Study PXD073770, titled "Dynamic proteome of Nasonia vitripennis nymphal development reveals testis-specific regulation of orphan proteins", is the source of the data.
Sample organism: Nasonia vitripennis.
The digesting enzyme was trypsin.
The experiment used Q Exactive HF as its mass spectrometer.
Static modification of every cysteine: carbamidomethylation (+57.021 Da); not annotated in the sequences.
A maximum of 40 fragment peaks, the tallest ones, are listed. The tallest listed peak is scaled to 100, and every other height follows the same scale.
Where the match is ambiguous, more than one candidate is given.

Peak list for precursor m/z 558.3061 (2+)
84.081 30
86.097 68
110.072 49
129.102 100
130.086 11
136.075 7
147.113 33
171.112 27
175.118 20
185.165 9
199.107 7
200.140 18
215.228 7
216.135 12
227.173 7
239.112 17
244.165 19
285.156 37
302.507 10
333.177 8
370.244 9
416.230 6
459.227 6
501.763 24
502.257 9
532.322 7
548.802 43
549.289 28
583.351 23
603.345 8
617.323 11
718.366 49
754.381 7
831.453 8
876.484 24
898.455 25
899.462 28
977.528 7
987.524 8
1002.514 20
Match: IGNIDAEQKK, 99%
Formula: C47H82N14O17
Error: -0.5 ppm
Explained intensity: 50%
Bonds covered: 6 of 9
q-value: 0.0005
Observed mass: 1114.598 Da
Peak labels: 147.113 = y1 | 603.345 = y5 | 718.366 = y6 | 831.453 = y7 | 416.230 = y7²⁺ | 1002.514 = y9 | 501.763 = y9²⁺ | 171.112 = b2 | 285.156 = b3 | 129.102 = y1-H2O | 130.086 = y1-NH3 | 84.081 = Imm-K-NH3 | 86.097 = Imm-L/I